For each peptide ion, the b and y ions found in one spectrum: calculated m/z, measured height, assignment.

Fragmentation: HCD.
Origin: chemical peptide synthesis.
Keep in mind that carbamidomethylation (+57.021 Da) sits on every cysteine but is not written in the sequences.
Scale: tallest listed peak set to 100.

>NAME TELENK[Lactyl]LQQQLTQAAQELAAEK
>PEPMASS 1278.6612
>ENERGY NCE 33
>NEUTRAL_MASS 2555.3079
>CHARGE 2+
147.113: 97 = y1
231.098: 54 = b2
276.155: 31 = y2
344.182: 24 = b3
347.193: 61 = y3
418.230: 75 = y4
473.224: 20 = b4
531.314: 51 = y5
587.267: 41 = b5
660.356: 45 = y6
787.383: 86 = b6
788.415: 44 = y7
859.452: 65 = y8
900.467: 19 = b7
930.489: 80 = y9
1058.548: 35 = y10
1159.595: 100 = y11
1272.679: 58 = y12
1400.738: 49 = y13
1528.797: 53 = y14
1656.855: 50 = y15
1769.939: 23 = y16
//

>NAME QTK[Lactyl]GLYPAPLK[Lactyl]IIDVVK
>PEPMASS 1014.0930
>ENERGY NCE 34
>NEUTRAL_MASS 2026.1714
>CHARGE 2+
147.113: 19 = y1
230.114: 5 = b2
246.181: 10 = y2
345.250: 5 = y3
430.230: 8 = b3
460.277: 10 = y4
487.251: 14 = b4
548.852: 5 = y9²⁺
571.316: 2 = b10²⁺
573.361: 11 = y5
686.445: 13 = y6
763.398: 5 = b6
860.451: 5 = b7
886.561: 9 = y7
1096.698: 31 = y9
1167.735: 8 = y10
1264.787: 100 = y11
1427.851: 31 = y12
1597.956: 9 = y14
//

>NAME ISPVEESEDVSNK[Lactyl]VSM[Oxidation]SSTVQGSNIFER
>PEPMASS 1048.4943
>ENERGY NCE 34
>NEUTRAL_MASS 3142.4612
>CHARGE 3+
175.119: 75 = y1
201.123: 100 = b2
226.119: 17 = y3²⁺
298.176: 67 = b3
304.162: 18 = y2
451.230: 22 = y3
564.314: 16 = y4
871.404: 15 = b8
1029.992: 22 = y18²⁺
1324.649: 31 = y12
//

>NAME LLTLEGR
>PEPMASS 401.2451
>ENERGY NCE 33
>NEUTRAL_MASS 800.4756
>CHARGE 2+
175.119: 84 = y1
227.175: 17 = b2
232.140: 30 = y2
361.183: 23 = y3
474.267: 29 = y4
575.315: 100 = y5
688.399: 26 = y6
//

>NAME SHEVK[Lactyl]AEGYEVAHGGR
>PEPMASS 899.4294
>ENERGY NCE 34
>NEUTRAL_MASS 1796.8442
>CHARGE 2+
175.119: 8 = y1
225.098: 100 = b2
289.162: 16 = y3
354.141: 95 = b3
426.221: 15 = y4
453.209: 33 = b4
497.258: 15 = y5
596.326: 12 = y6
653.325: 19 = b5
724.362: 12 = b6
725.369: 12 = y7
853.405: 6 = b7
888.432: 6 = y8
945.454: 37 = y9
1073.490: 3 = b9
1074.496: 32 = y10
1145.533: 65 = y11
1202.532: 3 = b10
1301.601: 4 = b11
1345.650: 55 = y12
1444.718: 35 = y13
1573.760: 26 = y14
//

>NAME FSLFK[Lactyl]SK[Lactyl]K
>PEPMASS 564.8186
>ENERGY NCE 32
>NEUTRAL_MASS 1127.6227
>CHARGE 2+
147.113: 42 = y1
235.108: 53 = b2
317.692: 3 = y4²⁺
347.229: 31 = y2
348.192: 28 = b3
391.226: 18 = y5²⁺
434.261: 63 = y3
447.768: 17 = y6²⁺
491.284: 1 = y7²⁺
491.766: 1 = b7²⁺
495.260: 5 = b4
634.377: 71 = y4
781.445: 100 = y5
894.529: 61 = y6
981.562: 40 = y7
//

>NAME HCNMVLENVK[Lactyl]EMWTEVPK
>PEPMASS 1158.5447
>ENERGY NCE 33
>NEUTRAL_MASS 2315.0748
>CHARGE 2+
147.113: 24 = y1
244.166: 100 = y2
343.234: 14 = y3
472.277: 5 = y4
573.324: 11 = y5
759.404: 5 = y6
890.444: 5 = y7
1219.603: 4 = y9
1432.714: 4 = y11
1773.909: 4 = y14
//